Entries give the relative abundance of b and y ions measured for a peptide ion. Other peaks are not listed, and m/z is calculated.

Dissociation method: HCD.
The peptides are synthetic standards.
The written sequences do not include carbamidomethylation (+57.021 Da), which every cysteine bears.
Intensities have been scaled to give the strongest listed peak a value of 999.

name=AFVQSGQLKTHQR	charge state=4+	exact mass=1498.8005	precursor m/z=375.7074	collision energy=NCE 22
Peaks
175.119 (20) y1; 219.113 (220) b2;
271.146 (20) y4 2+; 303.178 (20) y2;
318.181 (20) b3; 323.186 (10) y8 3+;
335.193 (20) y5 2+; 352.197 (80) y9 3+;
391.735 (60) y6 2+; 394.883 (110) y10 3+;
427.906 (350) y11 3+; 440.236 (20) y3;
455.764 (30) y7 2+; 476.928 (60) y12 3+;
484.275 (110) y8 2+; 527.791 (999) y9 2+;
541.284 (60) y4; 591.821 (420) y10 2+;
641.355 (40) y11 2+; 669.379 (30) y5;
782.463 (10) y6
$$$$

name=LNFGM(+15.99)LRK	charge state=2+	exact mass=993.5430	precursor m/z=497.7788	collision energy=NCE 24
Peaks
147.113 (110) y1; 228.134 (889) b2;
303.214 (50) y2; 375.203 (110) b3;
384.215 (589) y6 2+; 416.298 (60) y3;
424.726 (30) b7 2+; 432.224 (20) b4;
441.237 (859) y7 2+; 563.333 (70) y4;
579.260 (20) b5; 620.355 (529) y5;
767.423 (999) y6; 848.445 (70) b7;
881.466 (210) y7
$$$$

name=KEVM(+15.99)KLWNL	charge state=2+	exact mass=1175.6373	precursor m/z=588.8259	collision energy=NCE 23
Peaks
132.102 (71) y1; 246.145 (750) y2;
258.145 (107) b2; 357.213 (250) b3;
432.224 (393) y3; 466.257 (357) b7 2+;
504.249 (285) b4; 523.279 (999) b8 2+;
524.778 (71) y8 2+; 545.308 (143) y4;
632.344 (250) b5; 673.403 (250) y5;
745.428 (500) b6; 820.439 (285) y6;
919.507 (678) y7; 931.507 (821) b7;
1048.550 (999) y8
$$$$

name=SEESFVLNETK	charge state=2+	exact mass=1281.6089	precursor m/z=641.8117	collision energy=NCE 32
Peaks
147.113 (80) y1; 217.082 (999) b2;
248.160 (200) y2; 346.124 (210) b3;
377.203 (90) y3; 425.737 (10) y7 2+;
433.157 (70) b4; 491.246 (390) y4;
580.225 (20) b5; 604.330 (669) y5;
679.293 (20) b6; 703.398 (509) y6;
850.467 (340) y7; 937.499 (559) y8;
1066.542 (500) y9
$$$$

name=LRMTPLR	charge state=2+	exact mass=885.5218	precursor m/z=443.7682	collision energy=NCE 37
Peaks
175.119 (999) y1; 251.644 (70) b4 2+;
270.192 (170) b2; 288.203 (30) y2;
300.170 (100) b5 2+; 385.256 (300) y3;
387.226 (120) y6 2+; 401.233 (70) b3;
486.303 (220) y4; 502.281 (699) b4;
599.333 (120) b5; 617.344 (759) y5;
712.417 (240) b6
$$$$

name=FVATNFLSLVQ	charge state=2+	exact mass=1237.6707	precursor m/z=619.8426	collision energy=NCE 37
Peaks
147.076 (999) y1; 246.145 (290) y2;
247.144 (180) b2; 318.181 (60) b3;
419.229 (30) b4; 533.272 (60) b5;
680.340 (110) b6; 793.424 (20) b7
$$$$

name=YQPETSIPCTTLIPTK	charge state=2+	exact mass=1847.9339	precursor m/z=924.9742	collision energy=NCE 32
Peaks
147.113 (50) y1; 248.160 (60) y2;
292.129 (280) b2; 345.213 (519) y3;
458.297 (80) y4; 515.784 (30) y9 2+;
571.381 (30) y5; 672.429 (30) y6;
773.477 (20) y7; 779.413 (50) y14 2+;
819.388 (20) b7; 933.507 (20) y8;
1030.560 (999) y9; 1143.644 (60) y10;
1230.676 (80) y11; 1331.724 (100) y12;
1460.766 (30) y13; 1557.819 (230) y14
$$$$

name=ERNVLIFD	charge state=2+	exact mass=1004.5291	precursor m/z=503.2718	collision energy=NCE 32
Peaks
134.045 (70) y1; 250.135 (20) b4 2+;
281.113 (529) y2; 286.151 (20) b2;
306.677 (20) b5 2+; 400.194 (50) b3;
499.262 (250) b4; 612.346 (879) b5;
725.430 (999) b6; 872.499 (60) b7
$$$$

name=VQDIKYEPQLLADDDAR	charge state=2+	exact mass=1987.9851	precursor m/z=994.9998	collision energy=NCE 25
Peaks
175.119 (60) y1; 228.134 (210) b2;
246.156 (659) y2; 343.161 (709) b3;
361.183 (160) y3; 456.245 (440) b4;
476.210 (230) y4; 557.280 (10) y10 2+;
584.340 (110) b5; 591.237 (90) y5;
662.274 (170) y6; 747.404 (320) b6;
767.381 (300) y13 2+; 775.358 (140) y7;
823.923 (529) y14 2+; 876.446 (669) b7;
881.436 (230) y15 2+; 888.442 (70) y8;
945.466 (70) y16 2+; 973.499 (30) b8;
1016.501 (20) y9; 1101.557 (30) b9;
1113.553 (999) y10; 1214.642 (50) b10;
1242.596 (340) y11; 1327.726 (60) b11;
1398.763 (20) b12; 1405.659 (549) y12;
1513.790 (50) b13; 1533.754 (190) y13;
1628.817 (40) b14; 1646.838 (10) y14;
1743.844 (130) b15; 1761.865 (30) y15
$$$$

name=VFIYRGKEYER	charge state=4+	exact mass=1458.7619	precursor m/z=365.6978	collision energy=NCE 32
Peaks
175.119 (170) y1; 304.162 (40) y2;
405.216 (40) y9 3+; 467.225 (120) y3;
469.246 (60) y7 2+; 550.778 (999) y8 2+;
596.267 (70) y4; 607.320 (470) y9 2+;
724.362 (20) y5; 781.384 (110) y6
$$$$

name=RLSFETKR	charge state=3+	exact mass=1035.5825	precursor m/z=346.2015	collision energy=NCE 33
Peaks
175.119 (869) y1; 202.634 (140) y3 2+;
270.192 (360) b2; 303.214 (400) y2;
357.224 (999) b3; 404.262 (709) y3;
440.748 (10) y7 2+; 504.293 (440) b4;
533.304 (380) y4; 633.336 (120) b5;
680.373 (40) y5; 767.405 (30) y6
$$$$